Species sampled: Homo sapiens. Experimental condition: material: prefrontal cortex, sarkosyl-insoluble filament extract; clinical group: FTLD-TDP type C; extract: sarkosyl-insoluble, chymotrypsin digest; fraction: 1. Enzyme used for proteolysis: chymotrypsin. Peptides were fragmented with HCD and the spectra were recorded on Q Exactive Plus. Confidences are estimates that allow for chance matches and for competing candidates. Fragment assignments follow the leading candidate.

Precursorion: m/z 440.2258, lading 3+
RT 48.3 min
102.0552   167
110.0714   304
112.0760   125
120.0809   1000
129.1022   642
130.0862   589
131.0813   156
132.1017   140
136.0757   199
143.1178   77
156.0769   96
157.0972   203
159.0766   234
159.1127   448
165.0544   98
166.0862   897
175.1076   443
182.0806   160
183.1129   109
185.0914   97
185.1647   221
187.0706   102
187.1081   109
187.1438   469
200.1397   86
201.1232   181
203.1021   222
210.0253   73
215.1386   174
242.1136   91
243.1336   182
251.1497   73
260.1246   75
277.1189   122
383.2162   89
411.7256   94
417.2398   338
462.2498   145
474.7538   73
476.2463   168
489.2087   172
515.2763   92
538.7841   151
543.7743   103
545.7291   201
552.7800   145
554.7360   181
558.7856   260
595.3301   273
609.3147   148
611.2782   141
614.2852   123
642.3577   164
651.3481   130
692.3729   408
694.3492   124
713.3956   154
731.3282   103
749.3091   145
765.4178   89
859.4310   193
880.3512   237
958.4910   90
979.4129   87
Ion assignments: 120.0809 imm. F | 166.0862 y1 | 175.1076 a2 | 110.0714 imm. H | 558.7856 y10++ | 203.1021 b2 | 859.4310 y7 | 489.2087 y4 | 102.0552 imm. E | 609.3147 y11++ | 277.1189 y2-H2O | 731.3282 y6 | 185.0914 b2-H2O | 515.2763 y9++ | 242.1136 TSA-H2O internal | 958.4910 y8 | 260.1246 TSA internal
Peptide: TTSAVKELHGEF
ID confidence: confident
Other possibilities: none
Molecular formula: C58H91N15O20
Theoretical neutral mass: 1317.6565 Da
Cleavages seen: 8 of 11
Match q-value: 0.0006
From protein: Neuronal membrane glycoprotein M6-b (GPM6B, Q13491)
Residues: 112-123
Taxon: Homo sapiens
Precursor neutral mass: 1317.656 Da
Order not shown by the fragments: E7-L8, H9-E11